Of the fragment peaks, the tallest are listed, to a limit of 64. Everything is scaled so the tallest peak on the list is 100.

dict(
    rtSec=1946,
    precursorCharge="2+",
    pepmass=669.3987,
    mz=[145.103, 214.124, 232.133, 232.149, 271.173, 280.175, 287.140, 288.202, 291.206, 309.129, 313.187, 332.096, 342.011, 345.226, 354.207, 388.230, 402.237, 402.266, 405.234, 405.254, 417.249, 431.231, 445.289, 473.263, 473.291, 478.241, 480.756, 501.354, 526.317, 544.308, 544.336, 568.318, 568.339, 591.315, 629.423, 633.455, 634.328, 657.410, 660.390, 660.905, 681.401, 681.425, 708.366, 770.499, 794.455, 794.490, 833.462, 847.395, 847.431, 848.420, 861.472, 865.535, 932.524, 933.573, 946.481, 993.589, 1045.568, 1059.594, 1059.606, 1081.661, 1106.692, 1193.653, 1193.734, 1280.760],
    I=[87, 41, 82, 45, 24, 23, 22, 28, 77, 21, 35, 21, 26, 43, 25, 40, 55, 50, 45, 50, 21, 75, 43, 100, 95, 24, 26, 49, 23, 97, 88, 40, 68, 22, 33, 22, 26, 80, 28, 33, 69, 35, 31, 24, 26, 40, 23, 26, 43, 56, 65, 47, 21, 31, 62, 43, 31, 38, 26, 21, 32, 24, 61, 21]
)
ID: (+144.10)-SLGAAIIYNK(+144.10)
Conf.: 99%
Modifications: an iTRAQ 4-plex tag on the N-terminus and an iTRAQ 4-plex tag on K10; Calculated monoisotopic mass: 1336.7958 Da; Error: -9.7 ppm; Bonds covered: 6 of 9; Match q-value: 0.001; Neutral mass: 1336.783 Da
Peak annotations:
ion	m/z
y2	405.254
y3	568.318
y4	681.401
y5	794.490
y6	865.535
y8	993.589
b2	345.226
b4	473.291
b6	657.410
b7	770.499
y2-NH3	388.230
b5-H2O	526.317
a4	445.289
p-H2O 2+	660.390
int. LGAA	313.187

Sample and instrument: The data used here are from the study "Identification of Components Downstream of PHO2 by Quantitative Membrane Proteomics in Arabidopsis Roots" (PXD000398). The sample was sourced from Arabidopsis thaliana. The study searched for proteins downstream of the ubiquitin-conjugating enzyme PHO2 in Arabidopsis roots. It used iTRAQ-labelled quantitative membrane proteomics, comparing wild type and the pho2 mutant under two phosphate growth conditions, with SCX-fractionated replicate sets. The sample: material: root; fraction: SCX fraction 48. Protein digestion was performed with trypsin. The mass spectrometer used for acquisition was TripleTOF 5600.